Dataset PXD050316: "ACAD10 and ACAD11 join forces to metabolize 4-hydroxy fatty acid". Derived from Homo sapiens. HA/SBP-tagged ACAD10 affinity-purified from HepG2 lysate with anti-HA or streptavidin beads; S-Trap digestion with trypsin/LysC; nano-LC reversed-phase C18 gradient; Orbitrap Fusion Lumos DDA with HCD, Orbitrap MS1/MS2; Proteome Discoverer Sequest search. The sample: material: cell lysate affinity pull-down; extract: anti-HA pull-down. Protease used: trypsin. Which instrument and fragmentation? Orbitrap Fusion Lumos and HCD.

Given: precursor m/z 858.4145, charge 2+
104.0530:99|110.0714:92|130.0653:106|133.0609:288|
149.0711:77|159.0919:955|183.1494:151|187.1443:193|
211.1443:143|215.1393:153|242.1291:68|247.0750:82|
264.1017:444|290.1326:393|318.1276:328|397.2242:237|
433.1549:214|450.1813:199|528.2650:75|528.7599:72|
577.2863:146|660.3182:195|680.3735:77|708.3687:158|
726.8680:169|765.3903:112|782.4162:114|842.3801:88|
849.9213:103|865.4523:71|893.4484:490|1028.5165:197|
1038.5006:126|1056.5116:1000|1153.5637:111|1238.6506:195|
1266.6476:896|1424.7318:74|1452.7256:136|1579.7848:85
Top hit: TLLDQHGQYPIWMN
Confidence: very strong, 99%
Mods: none; Molecular formula: C78H114N20O22S; Intensity explained: 93%; Cleavages seen: 9 of 13; Protein match: Protein LLP homolog (LLPH, Q9BRT6); Protein positions: 85-98; Measured neutral mass: 1714.814 Da; Cleavage: one end was not made by the enzyme; Residues whose order the peaks leave open: T1-L2, L3-H6
Peak assignments: 104.0530 is M immonium, 110.0714 is H immonium, 133.0609 is y1, 159.0919 is W immonium, 183.1494 is int PI-CO, 187.1443 is a2, 211.1443 is int PI, 215.1393 is b2, 247.0750 is y2-NH3, 264.1017 is y2, 290.1326 is int WM-CO, 318.1276 is int WM, 397.2242 is int PIW, 433.1549 is y3-NH3, 450.1813 is y3, 528.2650 is int PIWM, 528.7599 is b9^2+, 577.2863 is b10^2+, 660.3182 is y5, 680.3735 is a6, 708.3687 is b6, 726.8680 is b12^2+, 765.3903 is b7, 865.4523 is a8, 893.4484 is b8, 1028.5165 is a9, 1038.5006 is b9-H2O, 1056.5116 is b9, 1153.5637 is b10, 1238.6506 is a11, 1266.6476 is b11, 1424.7318 is a12, 1452.7256 is b12